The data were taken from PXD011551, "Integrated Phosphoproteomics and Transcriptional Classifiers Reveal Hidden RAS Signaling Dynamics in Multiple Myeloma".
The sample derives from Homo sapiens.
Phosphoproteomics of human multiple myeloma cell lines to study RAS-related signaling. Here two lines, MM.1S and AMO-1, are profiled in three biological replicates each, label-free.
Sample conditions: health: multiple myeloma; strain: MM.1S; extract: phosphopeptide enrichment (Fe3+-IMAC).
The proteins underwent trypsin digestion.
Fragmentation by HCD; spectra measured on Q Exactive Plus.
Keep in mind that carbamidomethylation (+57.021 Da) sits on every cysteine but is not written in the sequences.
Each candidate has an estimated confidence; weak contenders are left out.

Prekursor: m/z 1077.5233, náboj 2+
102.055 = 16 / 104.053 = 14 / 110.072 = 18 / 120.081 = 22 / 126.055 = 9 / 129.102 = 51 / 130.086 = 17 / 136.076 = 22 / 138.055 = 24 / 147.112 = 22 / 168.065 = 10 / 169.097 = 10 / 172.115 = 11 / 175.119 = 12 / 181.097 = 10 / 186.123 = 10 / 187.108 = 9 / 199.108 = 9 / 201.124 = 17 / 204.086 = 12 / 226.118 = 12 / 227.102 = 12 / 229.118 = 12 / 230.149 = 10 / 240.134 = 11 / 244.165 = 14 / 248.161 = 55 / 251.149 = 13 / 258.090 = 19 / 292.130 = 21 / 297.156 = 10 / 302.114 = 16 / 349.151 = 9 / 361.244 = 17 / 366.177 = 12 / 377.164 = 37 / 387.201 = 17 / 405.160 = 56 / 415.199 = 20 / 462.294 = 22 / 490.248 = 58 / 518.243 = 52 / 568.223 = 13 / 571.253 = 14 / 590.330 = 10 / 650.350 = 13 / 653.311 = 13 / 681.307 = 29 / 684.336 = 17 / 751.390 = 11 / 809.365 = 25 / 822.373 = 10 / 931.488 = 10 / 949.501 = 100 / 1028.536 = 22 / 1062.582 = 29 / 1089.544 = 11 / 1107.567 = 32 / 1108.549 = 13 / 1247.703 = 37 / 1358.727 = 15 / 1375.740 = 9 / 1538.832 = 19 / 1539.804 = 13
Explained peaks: 147.112 (y1 +K) | 248.161 (y2 +T) | 361.244 (y3 +I) | 462.294 (y4 +T) | 650.350 (y6 +GM) | 751.390 (y7 +T) | 949.501 (y9 +PT) | 1062.582 (y10 +L) | 1247.703 (y12 +GK) | 1375.740 (y13 +Q) | 1538.832 (y14 +Y) | 129.102 (y1-H2O) | 130.086 (y1-NH3) | 230.149 (y2-H2O) | 931.488 (y9-H2O) | 1358.727 (y13-NH3) | 258.090 (b3-H3PO4) | 405.160 (b4-H3PO4) | 518.243 (b5-H3PO4) | 681.307 (b6-H3PO4) | 809.365 (b7-H3PO4) | 1107.567 (b10-H3PO4) | 1028.536 (p-H3PO4 2+) | 181.097 (int PT-H2O) | 186.123 (int GK) | 199.108 (int PT) | 292.130 (int YQ) | 349.151 (int YQG) | 104.053 (M immonium) | 120.081 (F immonium) | 136.076 (Y immonium)
Top candidate: MS[Phospho]GFIYQGKLPTTGMTITK - 99%
Modifications: phosphorylation on S2; Formula: C93H153N22O30PS2; Calculated mass: 2153.0302 Da; Backbone bonds with an ion: 11 of 18; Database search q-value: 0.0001; Taxon: Homo sapiens; Observed mass: 2153.032 Da; Residues whose order the peaks leave open: M1-I5, G8-K9, P11-T12, G14-M15